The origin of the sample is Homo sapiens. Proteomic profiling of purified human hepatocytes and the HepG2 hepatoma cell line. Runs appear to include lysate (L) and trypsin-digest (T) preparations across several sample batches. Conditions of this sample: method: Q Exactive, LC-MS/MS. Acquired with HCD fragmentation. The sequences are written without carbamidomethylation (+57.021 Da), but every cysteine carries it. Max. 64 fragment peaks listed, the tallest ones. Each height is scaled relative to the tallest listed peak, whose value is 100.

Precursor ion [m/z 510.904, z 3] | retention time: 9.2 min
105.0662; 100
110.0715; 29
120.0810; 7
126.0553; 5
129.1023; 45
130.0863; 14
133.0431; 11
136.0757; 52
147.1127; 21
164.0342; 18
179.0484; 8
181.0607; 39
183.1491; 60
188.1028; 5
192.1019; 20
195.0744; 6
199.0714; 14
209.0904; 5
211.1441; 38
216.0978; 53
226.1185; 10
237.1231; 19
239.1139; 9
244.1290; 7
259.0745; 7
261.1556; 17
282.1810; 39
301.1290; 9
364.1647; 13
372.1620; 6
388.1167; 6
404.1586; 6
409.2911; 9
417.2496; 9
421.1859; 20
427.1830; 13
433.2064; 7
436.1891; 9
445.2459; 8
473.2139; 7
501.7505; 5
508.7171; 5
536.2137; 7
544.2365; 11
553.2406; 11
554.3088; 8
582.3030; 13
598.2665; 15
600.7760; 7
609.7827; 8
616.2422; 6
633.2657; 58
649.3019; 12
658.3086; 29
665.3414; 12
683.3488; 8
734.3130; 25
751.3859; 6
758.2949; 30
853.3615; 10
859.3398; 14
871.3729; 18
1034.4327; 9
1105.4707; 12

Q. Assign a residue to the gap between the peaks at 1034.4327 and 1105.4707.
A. Subtraction gives 71.0380, which matches the residue mass of alanine (A) (71.0371).

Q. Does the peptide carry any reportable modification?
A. No, nothing to report.

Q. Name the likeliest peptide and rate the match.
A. SQPLAYHTPDCNK
ID confidence: very strong

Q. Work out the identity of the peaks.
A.
147.1127 → y1 +K
261.1556 → y2 +N
421.1859 → y3 +C
536.2137 → y4 +D
633.2657 → y5 +P
734.3130 → y6 +T
871.3729 → y7 +H
436.1891 → y7^2
1034.4327 → y8 +Y
1105.4707 → y9 +A
553.2406 → y9^2
609.7827 → y10^2 +L
658.3086 → y11^2 +P
216.0978 → b2 +SQ
129.1023 → y1-H2O
130.0863 → y1-NH3
244.1290 → y2-NH3
404.1586 → y3-NH3
616.2422 → y5-NH3
853.3615 → y7-H2O
427.1830 → y7-H2O^2
508.7171 → y8-H2O^2
544.2365 → y9-H2O^2
600.7760 → y10-H2O^2
649.3019 → y11-H2O^2
199.0714 → b2-NH3
188.1028 → a2
183.1491 → PL-CO internal
211.1441 → PL internal
226.1185 → QP internal
239.1139 → HT internal
282.1810 → PLA internal
301.1290 → YH internal
445.2459 → PLAY internal
473.2139 → AYHT internal
582.3030 → PLAYH internal
683.3488 → PLAYHT internal
110.0715 → imm H
133.0431 → imm C(cam)
136.0757 → imm Y

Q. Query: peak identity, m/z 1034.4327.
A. m/z 1034.4327, ion y8, the last 8 residues (YHTPDCNK), charge 1+.